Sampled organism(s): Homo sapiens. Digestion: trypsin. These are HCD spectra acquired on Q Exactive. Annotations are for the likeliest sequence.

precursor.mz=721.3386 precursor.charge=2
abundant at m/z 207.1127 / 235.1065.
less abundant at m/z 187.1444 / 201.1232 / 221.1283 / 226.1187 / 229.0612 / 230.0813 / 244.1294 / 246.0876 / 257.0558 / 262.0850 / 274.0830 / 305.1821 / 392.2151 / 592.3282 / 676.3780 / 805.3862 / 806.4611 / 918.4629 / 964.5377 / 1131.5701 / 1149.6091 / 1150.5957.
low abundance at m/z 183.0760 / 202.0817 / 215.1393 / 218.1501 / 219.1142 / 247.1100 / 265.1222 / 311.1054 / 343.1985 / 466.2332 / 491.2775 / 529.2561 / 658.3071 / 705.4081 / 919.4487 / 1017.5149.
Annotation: b2 = 311.1054; y5 = 658.3071; y6 = 805.3862; y7 = 918.4629; y8 = 1017.5149; y9 = 1131.5701
Hits:
1. YM(+15.99)NVLFSC(+57.02)HVR (strong)
Precursor error: -1.1 ppm; Matched intensity: 13%; Bonds covered: 5 of 10; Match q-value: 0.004; From protein: Unconventional myosin-Id (MYO1D, O94832); Protein positions: 854-864; Species: Homo sapiens